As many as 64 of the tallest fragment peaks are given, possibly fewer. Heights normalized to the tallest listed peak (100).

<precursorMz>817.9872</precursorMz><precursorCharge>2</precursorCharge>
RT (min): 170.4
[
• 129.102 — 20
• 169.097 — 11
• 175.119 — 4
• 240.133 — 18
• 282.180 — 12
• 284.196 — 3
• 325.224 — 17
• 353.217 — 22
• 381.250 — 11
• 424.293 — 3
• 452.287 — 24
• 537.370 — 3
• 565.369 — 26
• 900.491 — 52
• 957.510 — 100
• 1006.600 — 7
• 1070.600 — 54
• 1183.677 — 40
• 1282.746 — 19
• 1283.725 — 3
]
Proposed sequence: APAIVILGPGSLATAQR 90%
Formula: C73H127N21O21
Theoretical neutral mass: 1633.9515 Da
Intensity explained: 93%
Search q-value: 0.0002
Taxon: Pseudomonas putida
Precursor neutral mass: 1633.960 Da
Peak identities:
175.119,y1
900.491,y9
957.510,y10
1070.600,y11
1183.677,y12
1282.746,y13
169.097,b2
240.133,b3
353.217,b4
452.287,b5
565.369,b6
325.224,a4
424.293,a5
282.180,int(PAI)
284.196,int(AIV)
381.250,int(PAIV)

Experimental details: Origin (species): Pseudomonas putida KT2440. The sample: strain: PaW85 (KT2440 isogenic); material: whole cells; genotype: truA deletion; medium: M9 glucose + casamino acids; time: mid-log phase. The proteins underwent trypsin digestion. Mass spectrometer: LTQ Orbitrap XL.